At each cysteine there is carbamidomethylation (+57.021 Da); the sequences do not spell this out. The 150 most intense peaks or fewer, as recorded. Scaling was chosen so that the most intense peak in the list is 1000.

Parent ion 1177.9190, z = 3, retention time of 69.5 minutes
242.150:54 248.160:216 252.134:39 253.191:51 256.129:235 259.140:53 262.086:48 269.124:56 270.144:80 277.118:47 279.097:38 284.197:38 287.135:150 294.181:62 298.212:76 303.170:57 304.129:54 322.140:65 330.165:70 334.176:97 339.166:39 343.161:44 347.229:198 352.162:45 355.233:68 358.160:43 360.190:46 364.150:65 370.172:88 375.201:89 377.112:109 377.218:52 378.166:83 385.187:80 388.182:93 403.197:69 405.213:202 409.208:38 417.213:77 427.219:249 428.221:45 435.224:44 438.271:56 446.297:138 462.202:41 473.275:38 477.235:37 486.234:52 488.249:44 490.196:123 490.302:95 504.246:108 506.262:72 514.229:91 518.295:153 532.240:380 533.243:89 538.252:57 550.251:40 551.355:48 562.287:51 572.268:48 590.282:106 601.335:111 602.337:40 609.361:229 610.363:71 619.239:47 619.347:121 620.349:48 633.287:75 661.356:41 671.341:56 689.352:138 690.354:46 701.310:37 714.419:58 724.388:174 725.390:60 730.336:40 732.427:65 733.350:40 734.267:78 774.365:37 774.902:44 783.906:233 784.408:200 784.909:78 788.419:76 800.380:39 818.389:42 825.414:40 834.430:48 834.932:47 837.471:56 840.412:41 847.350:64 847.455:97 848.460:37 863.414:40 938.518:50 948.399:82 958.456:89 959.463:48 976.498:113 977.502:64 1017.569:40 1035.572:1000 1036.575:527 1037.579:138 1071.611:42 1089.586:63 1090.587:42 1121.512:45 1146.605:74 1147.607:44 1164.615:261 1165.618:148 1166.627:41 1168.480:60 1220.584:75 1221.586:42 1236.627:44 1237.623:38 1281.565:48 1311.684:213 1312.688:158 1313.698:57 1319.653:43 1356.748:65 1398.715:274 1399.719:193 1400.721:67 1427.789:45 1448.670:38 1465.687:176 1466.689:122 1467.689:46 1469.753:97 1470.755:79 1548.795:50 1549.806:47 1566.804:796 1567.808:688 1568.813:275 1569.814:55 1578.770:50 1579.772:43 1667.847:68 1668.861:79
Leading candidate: LAIGYTLDELM[Oxidation]NDITGGATPASFEPTIDYVVTK 0.99
Modified residues: oxidation on M11
Elemental formula: C158H247N35O54S
Explained intensity: 79%
Bonds covered: 25 of 32
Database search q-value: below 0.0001
From protein: Carbamoyl phosphate synthase large chain (carB, B6END0)
Residues: 326-358
Organism: Aliivibrio salmonicida
Stretches of unproven order: L1-I3, N12-D13, T15-A18, T32-K33
Fragment assignments:
248.160: y2
347.229: y3
446.297: y4
609.361: y5
724.388: y6
837.471: y7
938.518: y8
1035.572: y9
1164.615: y10
1311.684: y11
1398.715: y12
1469.753: y13
1566.804: y14
783.906: y14(2+)
1667.847: y15
834.430: y15(2+)
298.212: b3
355.233: b4
518.295: b5
619.347: b6
732.427: b7
847.455: b8
976.498: b9
1089.586: b10
1236.627: b11
1465.687: b13
1578.770: b14
1017.569: y9-18
1146.605: y10-18
1548.795: y14-18
774.902: y14-18(2+)
601.335: b6-18
714.419: b7-18
1448.670: b13-17
490.302: a5
242.150: int AIG
252.134: int ATP-18
256.129: int PAS
262.086: int M[Oxidation]N
270.144: int ATP
277.118: int FE
279.097: int DY
287.135: int TGGA
304.129: int GYT-18
322.140: int GYT
330.165: int TLD
334.176: int IGY
343.161: int NDI
358.160: int LDE
364.150: int SFE
377.112: int M[Oxidation]ND
378.166: int DYV
403.197: int PASF
405.213: int AIGY
427.219: int PTID
435.224: int IGYT
477.235: int DYVV
490.196: int LM[Oxidation]ND
532.240: int PASFE
590.282: int PTIDY
689.352: int PTIDYV
428.221: int PTID iso1
533.243: int PASFE iso1
602.337: b6-18 iso1
610.363: y5 iso1
620.349: b6 iso1
690.354: int PTIDYV iso1
725.390: y6 iso1
784.408: y14(2+) iso1
784.909: y14(2+) iso2
834.932: y15(2+) iso1
848.460: b8 iso1
977.502: b9 iso1
1036.575: y9 iso1
1037.579: y9 iso2
1090.587: b10 iso1
1147.607: y10-18 iso1
1165.618: y10 iso1
1166.627: y10 iso2
1237.623: b11 iso1
1312.688: y11 iso1
1313.698: y11 iso2
1399.719: y12 iso1
1400.721: y12 iso2
1466.689: b13 iso1
1467.689: b13 iso2
1470.755: y13 iso1
1549.806: y14-18 iso1
1567.808: y14 iso1
1568.813: y14 iso2
1569.814: y14 iso3
1579.772: b14 iso1
1668.861: y15 iso1

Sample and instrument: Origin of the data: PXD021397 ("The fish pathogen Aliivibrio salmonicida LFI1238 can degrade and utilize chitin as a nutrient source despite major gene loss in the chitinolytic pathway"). Material from Aliivibrio salmonicida LFI1238 was analysed. Conditions of this sample: strain: LFI1238; medium: minimal medium with 1% beta-chitin as sole carbon source; time: mid-exponential phase. The proteins underwent trypsin digestion. Fragmentation was carried out by HCD, with Q Exactive as the instrument.